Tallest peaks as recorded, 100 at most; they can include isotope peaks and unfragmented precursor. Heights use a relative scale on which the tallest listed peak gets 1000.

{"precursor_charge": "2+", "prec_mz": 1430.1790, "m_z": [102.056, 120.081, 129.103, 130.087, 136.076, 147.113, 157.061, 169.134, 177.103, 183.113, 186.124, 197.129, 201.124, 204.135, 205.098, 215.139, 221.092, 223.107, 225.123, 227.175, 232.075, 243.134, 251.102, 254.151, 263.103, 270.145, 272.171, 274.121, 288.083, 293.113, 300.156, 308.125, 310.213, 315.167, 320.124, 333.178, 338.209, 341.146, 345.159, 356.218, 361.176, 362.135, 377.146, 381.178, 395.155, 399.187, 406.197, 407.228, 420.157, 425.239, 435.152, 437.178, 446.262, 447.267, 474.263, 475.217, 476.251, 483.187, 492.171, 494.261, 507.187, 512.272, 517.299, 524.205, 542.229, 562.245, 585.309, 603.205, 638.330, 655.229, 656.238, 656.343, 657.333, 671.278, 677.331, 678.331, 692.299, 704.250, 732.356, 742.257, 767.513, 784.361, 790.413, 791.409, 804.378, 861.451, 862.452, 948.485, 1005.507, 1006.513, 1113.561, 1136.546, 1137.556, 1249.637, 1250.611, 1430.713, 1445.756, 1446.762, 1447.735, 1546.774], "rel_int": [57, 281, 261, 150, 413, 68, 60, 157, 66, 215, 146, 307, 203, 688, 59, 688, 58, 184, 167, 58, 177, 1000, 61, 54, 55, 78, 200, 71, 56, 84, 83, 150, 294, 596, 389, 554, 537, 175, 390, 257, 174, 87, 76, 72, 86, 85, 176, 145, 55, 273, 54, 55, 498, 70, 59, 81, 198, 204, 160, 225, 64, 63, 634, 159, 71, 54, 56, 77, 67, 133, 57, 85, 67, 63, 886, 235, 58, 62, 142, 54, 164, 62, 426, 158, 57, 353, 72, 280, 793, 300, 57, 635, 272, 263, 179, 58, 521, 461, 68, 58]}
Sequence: ELLSSYGFDGDETPVIMGSALC(+57.02)ALEGK (secure)
Elemental formula: C124H195N29O44S2
Precursor error: +2.8 ppm
Bonds covered: 15 of 26
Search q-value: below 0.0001
From protein: Elongation factor Tu (NCU03737, Q1K7X3)
Taxon: Neurospora crassa
Measured neutral mass: 2858.343 Da
Peak annotations: 102.06 a1, 120.08 immonium F, 129.10 y1-H2O, 130.09 y1-NH3, 136.08 immonium Y, 147.11 y1, 169.13 PV-CO internal, 177.10 GF-CO internal, 183.11 LS-H2O internal, 186.12 y2-H2O, 197.13 PV internal, 201.12 LS internal, 204.14 y2, 205.10 GF internal, 215.14 a2, 221.09 YG internal, 223.11 SY-CO internal, 225.12 b2-H2O, 227.18 LL internal, 232.08 C(+57.02)A internal, 243.13 b2, 251.10 SY internal, 263.10 FD internal, 274.12 LC(+57.02) internal, 288.08 DGD internal, 300.16 LEG internal, 308.13 SYG internal, 310.21 PVI internal, 315.17 y3-H2O, 320.12 GFD internal, 333.18 y3, 338.21 b3-H2O, 345.16 ALC(+57.02) internal, 356.22 b3, 377.15 GFDG internal, 395.16 SSYG internal, 425.24 b4-H2O, 435.15 FDGD internal, 446.26 y4, 447.27 y4 M+1, 483.19 YGFD internal, 512.27 b5-H2O, 517.30 y5, 585.31 PVIMGS internal, 677.33 y6, 678.33 y6 M+1, 732.36 b7-H2O, 790.41 y7, 861.45 y8, 862.45 y8 M+1, 948.49 y9, 1005.51 y10, 1006.51 y10 M+1, 1136.55 y11, 1137.56 y11 M+1, 1249.64 y12, 1445.76 y14, 1446.76 y14 M+1

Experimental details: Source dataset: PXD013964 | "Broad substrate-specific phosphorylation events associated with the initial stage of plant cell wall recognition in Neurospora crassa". Taxonomy: Neurospora crassa. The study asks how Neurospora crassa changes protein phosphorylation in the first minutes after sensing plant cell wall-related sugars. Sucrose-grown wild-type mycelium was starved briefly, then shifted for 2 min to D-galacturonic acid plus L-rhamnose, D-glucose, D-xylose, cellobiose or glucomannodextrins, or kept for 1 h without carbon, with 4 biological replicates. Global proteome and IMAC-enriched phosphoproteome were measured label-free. Sample details: strain: FGSC 2489; genotype: wild type; medium: Vogel's salts, pre-grown on 2% sucrose; treatment: cellobiose; dose: 0.5%; time: 2 minute. The peptides result from digestion with trypsin. MS used: Q Exactive.